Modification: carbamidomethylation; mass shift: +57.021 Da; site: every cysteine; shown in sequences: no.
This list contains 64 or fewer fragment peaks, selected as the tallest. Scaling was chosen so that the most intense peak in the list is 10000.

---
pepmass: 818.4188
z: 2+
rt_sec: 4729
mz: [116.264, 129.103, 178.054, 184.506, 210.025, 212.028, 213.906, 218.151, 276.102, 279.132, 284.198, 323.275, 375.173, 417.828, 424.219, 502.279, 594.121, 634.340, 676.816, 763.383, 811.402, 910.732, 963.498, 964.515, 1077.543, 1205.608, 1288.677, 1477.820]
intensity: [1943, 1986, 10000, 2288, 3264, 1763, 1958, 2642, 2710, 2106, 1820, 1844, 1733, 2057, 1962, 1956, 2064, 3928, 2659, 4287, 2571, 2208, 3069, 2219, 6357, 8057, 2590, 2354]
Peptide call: GLIM[Oxidation]QNSLESSEIAK (0.99)
Calculated mass: 1634.8185 Da
Precursor error: +2.8 ppm
Backbone bonds with an ion: 7 of 14
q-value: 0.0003
Organism: Saccharomyces cerevisiae
Order not fixed by the main ion series: G1-I3, S7-L8, S10-I13, A14-K15
Labelled peaks:
| m/z | ion |
|---|---|
| 1205.608 | y11 |
| 1077.543 | y10 |
| 763.383 | y7 |
| 634.340 | y6 |
| 963.498 | y9 |
| 676.816 | y12++ |
| 218.151 | y2 |
| 129.103 | y1-H2O |
| 284.198 | b3 |

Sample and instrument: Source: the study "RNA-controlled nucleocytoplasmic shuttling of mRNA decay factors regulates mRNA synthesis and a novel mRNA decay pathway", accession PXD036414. The biological source of the sample is Saccharomyces cerevisiae. Conditions of this sample: treatment: anti-FLAG pull-down (bait Xrn1-FLAG); extract: SDS-PAGE in-gel tryptic digest. Proteins were cut into peptides with trypsin. The peptide ions were fragmented by HCD; the mass spectrometer was Q Exactive.